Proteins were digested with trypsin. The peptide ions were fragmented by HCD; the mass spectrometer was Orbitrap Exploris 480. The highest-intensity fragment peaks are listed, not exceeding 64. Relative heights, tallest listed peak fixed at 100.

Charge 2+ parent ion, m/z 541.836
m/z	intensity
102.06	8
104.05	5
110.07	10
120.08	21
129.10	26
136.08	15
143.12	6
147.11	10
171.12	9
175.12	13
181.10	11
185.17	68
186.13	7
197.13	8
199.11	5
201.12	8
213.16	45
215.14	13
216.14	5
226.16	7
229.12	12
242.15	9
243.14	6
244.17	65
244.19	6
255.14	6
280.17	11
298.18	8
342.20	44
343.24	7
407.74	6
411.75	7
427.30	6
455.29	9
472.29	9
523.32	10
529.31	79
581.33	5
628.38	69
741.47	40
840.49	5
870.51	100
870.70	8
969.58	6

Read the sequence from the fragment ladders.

The precursor is at m/z 541.836, its charge is 2+, and its neutral mass is 1081.657 Da.

Here is the y series, read from the C-terminus and starting from water plus a proton (19.018):
y1 175.12: +156.10 = R
y? 472.29: +297.17 = residues not identified by this step
y? 529.31: +57.02 = G
y? 628.38: +99.07 = V
y? 741.47: +113.09 = L/I
y? 870.51: +129.04 = E
y? 969.58: +99.07 = V
Final y -> MH+: 113.08 = L/I

In the b series, reading runs from the N-terminus and begins at a proton (1.007):
b2 213.16: +212.15 = a gap that may be L/I + V (this step gives no order)
b3 342.20: +129.04 = E
b4 455.29: +113.09 = L/I

Combined: LVELVG[297.17]R. These steps give only the mass of each gap. L stands for leucine or isoleucine, which have the same mass.

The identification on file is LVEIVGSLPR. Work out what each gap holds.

SLP weighs 297.169, for the gap of 297.17.
Its calculated mass is 1081.650 Da, and the precursor gives 1081.657.

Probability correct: 0.99
Fragment ions: immonium E 102.06, y1 175.12, a2 185.17, internal SL 201.12, b2 213.16, internal EI-CO 215.14, internal VE 229.12, internal EI 243.14, y2-NH3 255.14, internal SLP-H2O 280.17, internal SLP 298.18, b3 342.20, a4 427.30, b4 455.29, y4 472.29, y5 529.31, y6 628.38, y7 741.47, y8 870.51, y9 969.58